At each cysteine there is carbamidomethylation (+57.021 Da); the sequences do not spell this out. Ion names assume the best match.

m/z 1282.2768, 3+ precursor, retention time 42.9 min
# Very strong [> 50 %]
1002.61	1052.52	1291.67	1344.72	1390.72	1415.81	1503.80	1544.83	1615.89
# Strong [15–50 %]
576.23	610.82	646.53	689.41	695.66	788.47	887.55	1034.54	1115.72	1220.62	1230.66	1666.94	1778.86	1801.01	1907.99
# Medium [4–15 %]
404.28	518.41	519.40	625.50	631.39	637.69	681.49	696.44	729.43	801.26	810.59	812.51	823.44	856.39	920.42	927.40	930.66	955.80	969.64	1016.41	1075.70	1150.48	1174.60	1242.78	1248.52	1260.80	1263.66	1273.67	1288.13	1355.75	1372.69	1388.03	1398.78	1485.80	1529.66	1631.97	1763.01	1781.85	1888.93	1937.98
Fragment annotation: [(404.28, "y4"), (519.40, "y5"), (576.23, "y6"), (689.41, "y7"), (788.47, "y8"), (887.55, "y9"), (1002.61, "y10"), (1230.66, "y12"), (1344.72, "y13"), (1415.81, "y14"), (1544.83, "y15"), (1615.89, "y16"), (1778.86, "y17"), (1907.99, "y18"), (823.44, "b7"), (1052.52, "b10"), (1220.62, "b12"), (610.82, "b12 2+"), (1291.67, "b13"), (646.53, "b13 2+"), (1390.72, "b14"), (1503.80, "b15"), (1666.94, "b16"), (1781.85, "b17"), (1937.98, "b19"), (969.64, "b19 2+"), (1529.66, "b29 2+"), (1398.78, "y14-NH3"), (1273.67, "b13-H2O"), (1372.69, "b14-H2O"), (1485.80, "b15-H2O"), (1763.01, "b34-H2O 2+"), (1263.66, "a13"), (1115.72, "y11 or b21 2+")]
Assignment: ELISHDQGGDPAAVIYDGVEYAEANDIDVVLGDTAGR (confidence 99%)
Mods: none | Cleavages seen: 22 of 36 | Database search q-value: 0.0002 | Neutral mass: 3843.809 Da | Stretches of unproven order: E1-Q7, G8-D10, P11-A12, G18-V19, D26-I27, T34-R37

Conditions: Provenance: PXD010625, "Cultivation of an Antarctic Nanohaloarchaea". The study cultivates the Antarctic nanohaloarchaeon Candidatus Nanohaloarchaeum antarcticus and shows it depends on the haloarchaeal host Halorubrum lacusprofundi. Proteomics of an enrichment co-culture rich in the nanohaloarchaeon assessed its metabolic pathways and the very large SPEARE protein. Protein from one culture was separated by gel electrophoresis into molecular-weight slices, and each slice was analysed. Conditions of this sample: run type: fraction series; organism: Candidatus Nanohaloarchaeum antarcticus with Halorubrum lacusprofundi (enrichment co-culture); material: cells (whole cell protein extract); extract: SDS-PAGE gel slice, in-gel trypsin digest; fraction: gel slice 52-95 kDa. The digest was prepared with trypsin. Data were collected on Orbitrap Fusion Lumos. Fragments were measured at unit resolution, so match them within 0.5 m/z.